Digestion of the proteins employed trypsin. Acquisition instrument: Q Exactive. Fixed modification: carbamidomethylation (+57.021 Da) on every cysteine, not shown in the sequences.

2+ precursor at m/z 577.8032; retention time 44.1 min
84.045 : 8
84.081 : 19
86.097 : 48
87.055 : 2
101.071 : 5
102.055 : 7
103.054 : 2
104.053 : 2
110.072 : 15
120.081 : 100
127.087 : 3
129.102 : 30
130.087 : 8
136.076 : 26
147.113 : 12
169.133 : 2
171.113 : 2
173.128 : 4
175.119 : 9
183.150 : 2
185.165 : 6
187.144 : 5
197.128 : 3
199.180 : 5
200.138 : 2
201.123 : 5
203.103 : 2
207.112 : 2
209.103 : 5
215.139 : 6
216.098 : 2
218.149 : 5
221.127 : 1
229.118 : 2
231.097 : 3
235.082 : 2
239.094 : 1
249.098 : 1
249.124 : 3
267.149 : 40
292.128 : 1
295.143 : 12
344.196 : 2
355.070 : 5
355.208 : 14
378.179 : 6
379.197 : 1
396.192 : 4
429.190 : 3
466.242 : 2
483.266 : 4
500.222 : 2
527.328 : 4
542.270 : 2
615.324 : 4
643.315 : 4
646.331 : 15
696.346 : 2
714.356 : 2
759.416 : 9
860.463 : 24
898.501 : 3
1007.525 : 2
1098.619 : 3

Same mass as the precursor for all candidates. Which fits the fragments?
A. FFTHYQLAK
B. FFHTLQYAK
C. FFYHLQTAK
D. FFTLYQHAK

D; FFTLYQHAK. The matched b and y ions number 7 for A, 6 for B, 5 for C and 10 for D.

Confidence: 99%
Fragment matches: imm(F) 120.081 | imm(L/I) 86.097 | a2 267.149 | y1-H2O 129.102 | imm(Y) 136.076 | y7 860.463 | imm(K-NH3) 84.081 | imm(H) 110.072 | y5 646.331 | y3 355.208 | b2 295.143 | y1 147.113 | y6 759.416 | imm(Q-NH3) 84.045 | y1-NH3 130.087 | internal TL 215.139 | b3-H2O 378.179 | y2-NH3 201.123 | imm(Q) 101.071 | y2 218.149 | internal HA 209.103 | internal TL-CO 187.144 | y4 483.266 | b3 396.192 | internal TL-H2O 197.128 | internal YQH 429.190 | internal FT 249.124 | y8 1007.525 | y2-H2O 200.138 | internal LYQH 542.270 | y4-NH3 466.242 | internal YQHA 500.222 | internal YQ 292.128 | internal FT-CO 221.127